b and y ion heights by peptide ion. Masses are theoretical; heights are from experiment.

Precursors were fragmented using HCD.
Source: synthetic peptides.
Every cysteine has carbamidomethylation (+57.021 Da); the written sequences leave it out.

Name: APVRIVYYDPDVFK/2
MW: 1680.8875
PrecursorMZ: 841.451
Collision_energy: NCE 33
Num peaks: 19
147.11 14 y1
169.10 2 b2
294.18 34 y2
393.25 11 y3
424.27 4 b4
508.28 2 y4
537.35 2 b5
539.29 4 b9++
605.33 54 y5
636.42 6 b6
645.33 4 b11++
720.36 1 y6
799.48 6 b7
962.55 8 b8
1046.48 2 y8
1077.57 100 b9
1289.65 44 b11
1388.72 13 b12
1535.79 4 b13

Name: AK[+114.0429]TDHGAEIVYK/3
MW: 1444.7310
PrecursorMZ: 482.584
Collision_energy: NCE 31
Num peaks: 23
147.11 97 y1
310.18 44 y2
314.18 5 b2
334.16 8 b5++
362.67 6 b6++
398.19 4 b7++
409.24 12 y3
458.75 27 y8++
462.71 21 b8++
516.26 5 y9++
519.25 11 b9++
522.33 10 y4
566.79 100 y10++
568.79 6 b10++
650.32 7 b11++
651.37 10 y5
687.85 31 y11++
722.41 11 y6
724.34 6 b6
779.43 30 y7
916.49 6 y8
924.42 14 b8
1037.50 10 b9

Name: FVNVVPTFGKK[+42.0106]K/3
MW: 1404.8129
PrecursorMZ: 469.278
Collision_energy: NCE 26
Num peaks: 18
147.11 4 y1
247.14 21 b2
317.22 3 y2
325.21 1 y5++
361.19 8 b3
375.73 2 y6++
424.26 44 y7++
460.26 6 b4
473.79 40 y8++
502.33 7 y4
523.32 8 y9++
559.32 3 b5
580.35 69 y10++
629.88 12 y11++
649.40 7 y5
750.45 7 y6
847.50 100 y7
946.57 15 y8

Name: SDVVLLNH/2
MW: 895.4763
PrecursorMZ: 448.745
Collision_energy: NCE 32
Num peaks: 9
156.08 100 y1
203.07 44 b2
270.12 88 y2
302.13 49 b3
383.20 35 y3
401.20 6 b4
405.23 9 y7++
496.29 67 y4
595.36 48 y5

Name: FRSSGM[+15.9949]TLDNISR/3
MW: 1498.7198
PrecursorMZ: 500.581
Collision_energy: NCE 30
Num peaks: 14
175.12 9 y1
262.15 13 y2
304.18 2 b2
341.65 6 b6++
375.24 9 y3
392.18 5 b7++
478.24 2 b4
489.28 32 y4
535.26 21 b5
604.30 100 y5
682.30 18 b6
717.39 16 y6
783.35 23 b7
818.44 11 y7

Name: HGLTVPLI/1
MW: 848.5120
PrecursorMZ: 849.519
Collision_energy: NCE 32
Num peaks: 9
195.09 32 b2
245.19 2 y2
308.17 32 b3
342.24 25 y3
409.22 38 b4
441.31 3 y4
508.29 100 b5
605.34 2 b6
718.42 6 b7

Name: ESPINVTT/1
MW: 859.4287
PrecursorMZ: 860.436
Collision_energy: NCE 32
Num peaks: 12
120.07 3 y1
217.08 16 b2
221.11 46 y2
314.13 29 b3
320.18 3 y3
427.22 36 b4
434.22 13 y4
541.26 71 b5
640.33 100 b6
644.36 83 y6
731.39 4 y7
741.38 17 b7

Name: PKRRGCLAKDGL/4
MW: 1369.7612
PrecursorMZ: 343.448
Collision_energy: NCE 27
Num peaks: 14
132.10 12 y1
189.12 5 y2
290.17 13 b7+++
313.85 8 b8+++
356.55 5 b9+++
378.21 20 b6++
394.89 25 b10+++
413.90 100 b11+++
425.24 41 y11+++
432.25 48 y4
434.75 31 b7++
470.27 40 b8++
503.28 30 y5
534.32 37 b9++